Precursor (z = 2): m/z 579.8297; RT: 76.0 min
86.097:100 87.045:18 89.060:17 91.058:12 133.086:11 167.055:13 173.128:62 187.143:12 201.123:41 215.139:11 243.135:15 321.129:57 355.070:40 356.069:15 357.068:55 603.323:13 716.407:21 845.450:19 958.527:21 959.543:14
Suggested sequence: SILEILEWR (confidence 99%)
Mods: none
Chemical formula: C54H87N13O15
Calculated monoisotopic mass: 1157.6445 Da
Precursor error: +0.3 ppm
Explained intensity: 54%
Cleavages seen: 4 of 8
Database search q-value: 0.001
Source protein: Homeostatic regulator of DAG (CRM2, Q12275)
Location: 981-989
Measured neutral mass: 1157.645 Da
Residues whose order the peaks leave open: S1-I2, L6-R9
Explained peaks: L/I immonium = 86.10 | a2 = 173.13 | b2 = 201.12 | LE-CO internal = 215.14 | LE internal = 243.14 | y4 = 603.32 | y5 = 716.41 | y6 = 845.45 | y7 = 958.53

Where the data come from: Taxon: Saccharomyces cerevisiae. The sample: strain: BY4741; material: cells; genotype: NAT3-protein A tagged; treatment: bait Nat3p (NatB); extract: IgG affinity purification of translating ribosomes (sel-TRAP). Proteins were digested with trypsin. For these measurements the instrument was Q Exactive and fragmentation was done by HCD.